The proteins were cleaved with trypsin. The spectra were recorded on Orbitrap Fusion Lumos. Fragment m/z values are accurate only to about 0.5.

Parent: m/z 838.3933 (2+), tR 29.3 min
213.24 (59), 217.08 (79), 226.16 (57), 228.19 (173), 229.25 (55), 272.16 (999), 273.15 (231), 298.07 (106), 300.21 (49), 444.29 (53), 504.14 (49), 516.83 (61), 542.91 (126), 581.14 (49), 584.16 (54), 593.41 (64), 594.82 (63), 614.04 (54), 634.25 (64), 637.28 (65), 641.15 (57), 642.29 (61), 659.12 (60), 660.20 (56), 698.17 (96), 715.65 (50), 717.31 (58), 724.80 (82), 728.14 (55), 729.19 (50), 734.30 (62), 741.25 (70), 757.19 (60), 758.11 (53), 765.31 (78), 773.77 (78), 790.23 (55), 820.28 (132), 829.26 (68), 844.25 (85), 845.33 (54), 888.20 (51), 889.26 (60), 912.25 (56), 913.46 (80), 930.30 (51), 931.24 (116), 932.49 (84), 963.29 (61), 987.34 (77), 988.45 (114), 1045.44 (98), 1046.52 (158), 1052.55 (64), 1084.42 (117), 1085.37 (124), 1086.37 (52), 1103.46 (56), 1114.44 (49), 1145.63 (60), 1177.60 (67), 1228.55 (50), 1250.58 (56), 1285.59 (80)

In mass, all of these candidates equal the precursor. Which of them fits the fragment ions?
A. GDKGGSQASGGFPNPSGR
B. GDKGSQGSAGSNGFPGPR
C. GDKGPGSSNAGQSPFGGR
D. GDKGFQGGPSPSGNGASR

Option B, GDKGSQGSAGSNGFPGPR. Ion types: b and y; matched: 5 for A, 10 for B, 1 for C and 4 for D.

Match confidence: confident
Assigned peaks: {"272.16": "y2+", "717.31": "b8+", "932.49": "b11+", "1046.52": "y11+ or b12+", "1085.37": "b13-H2O+ or y12-H2O+", "1250.58": "b14+"}